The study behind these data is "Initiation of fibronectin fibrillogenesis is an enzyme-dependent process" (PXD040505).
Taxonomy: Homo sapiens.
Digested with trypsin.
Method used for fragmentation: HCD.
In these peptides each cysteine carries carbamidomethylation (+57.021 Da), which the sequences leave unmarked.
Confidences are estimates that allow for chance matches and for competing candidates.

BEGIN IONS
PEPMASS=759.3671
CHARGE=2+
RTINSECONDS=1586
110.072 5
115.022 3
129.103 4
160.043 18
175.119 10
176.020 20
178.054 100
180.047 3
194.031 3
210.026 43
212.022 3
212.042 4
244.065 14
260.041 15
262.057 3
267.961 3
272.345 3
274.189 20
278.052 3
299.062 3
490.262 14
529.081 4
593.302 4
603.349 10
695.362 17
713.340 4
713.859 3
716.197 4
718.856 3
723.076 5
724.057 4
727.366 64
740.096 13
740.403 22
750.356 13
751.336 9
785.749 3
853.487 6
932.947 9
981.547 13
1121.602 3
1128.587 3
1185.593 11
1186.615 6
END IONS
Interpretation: M[Oxidation]GQGM[Oxidation]GAIHLSEVR
Probability correct: 99%
PTMs: oxidation on M1 and oxidation on M5
Theoretical neutral mass: 1516.7126 Da
Mass error: +4.6 ppm
Matched intensity: 38%
Bonds covered: 9 of 13
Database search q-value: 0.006
Source protein: Lysyl oxidase homolog 3 (LOXL3, P58215)
Protein positions: 362-375
Species: Homo sapiens
Measured neutral mass: 1516.720 Da
Order not fixed by the main ion series: M1-Q3, G6-A7, S11-E12
Labelled peaks:
y1	175.119
y2	274.189
y4	490.262
y5	603.349
y6	740.403
y7	853.487
y9	981.547
y10	1128.587
y11	1185.593
y11^2+	593.302
y11-64	1121.602
prec-64^2+	727.366
prec-18^2+	750.356
Imm-H	110.072